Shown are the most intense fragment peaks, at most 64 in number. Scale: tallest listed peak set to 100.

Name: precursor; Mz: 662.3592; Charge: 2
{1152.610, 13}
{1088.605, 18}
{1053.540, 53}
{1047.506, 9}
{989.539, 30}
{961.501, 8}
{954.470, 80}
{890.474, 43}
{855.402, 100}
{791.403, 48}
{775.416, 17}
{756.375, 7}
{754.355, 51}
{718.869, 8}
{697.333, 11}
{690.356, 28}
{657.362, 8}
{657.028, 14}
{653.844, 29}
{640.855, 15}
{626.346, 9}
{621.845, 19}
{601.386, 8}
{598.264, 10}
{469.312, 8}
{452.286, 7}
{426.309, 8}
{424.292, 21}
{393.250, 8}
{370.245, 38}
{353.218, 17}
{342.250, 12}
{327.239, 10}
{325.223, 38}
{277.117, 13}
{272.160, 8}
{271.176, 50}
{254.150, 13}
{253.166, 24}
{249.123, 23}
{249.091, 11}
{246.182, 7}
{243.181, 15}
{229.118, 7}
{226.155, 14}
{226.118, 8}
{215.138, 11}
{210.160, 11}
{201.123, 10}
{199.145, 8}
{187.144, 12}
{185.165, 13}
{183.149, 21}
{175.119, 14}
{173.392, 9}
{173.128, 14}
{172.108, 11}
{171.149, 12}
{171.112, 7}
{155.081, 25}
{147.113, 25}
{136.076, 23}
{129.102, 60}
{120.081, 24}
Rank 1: [+43.0058]-KVVVTGVEM[+15.9949]FR - very likely, 90%
Theoretical neutral mass: 1322.7017 Da | Matched intensity: 61% | Bonds covered: 8 of 10 | Order taken from the database: E8-F10
Interpreted peaks:
m/z 120.081: imm(F)
m/z 171.149: int. VV-CO
m/z 172.108: b1
m/z 173.128: int. VT-CO
m/z 175.119: y1
m/z 199.145: int. VV
m/z 201.123: int. VT
m/z 229.118: int. VE
m/z 243.181: a2
m/z 253.166: b2-H2O
m/z 254.150: b2-NH3
m/z 271.176: b2
m/z 342.250: a3
m/z 353.218: b3-NH3
m/z 370.245: b3
m/z 452.286: b4-NH3
m/z 469.312: b4
m/z 598.264: y4
m/z 653.844: precursor-NH3++
m/z 690.356: y6-CH4SO
m/z 697.333: y5
m/z 754.355: y6
m/z 791.403: y7-CH4SO
m/z 855.402: y7
m/z 890.474: y8-CH4SO
m/z 954.470: y8
m/z 989.539: y9-CH4SO
m/z 1053.540: y9
m/z 1088.605: y10-CH4SO
m/z 1152.610: y10

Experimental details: Fecal microbes isolated by differential centrifugation; triflic acid protein extraction, reduction, alkylation, trypsin digestion (or FP-probe streptavidin enrichment); C18 desalting; 4 h nano C18 gradient; Orbitrap Fusion DDA, MS1 120K, MS2 30K. Conditions of this sample: organism: human gut microbiota; material: fecal microbes (stool). Proteins were cut into peptides with trypsin. Acquired on Orbitrap Fusion with HCD.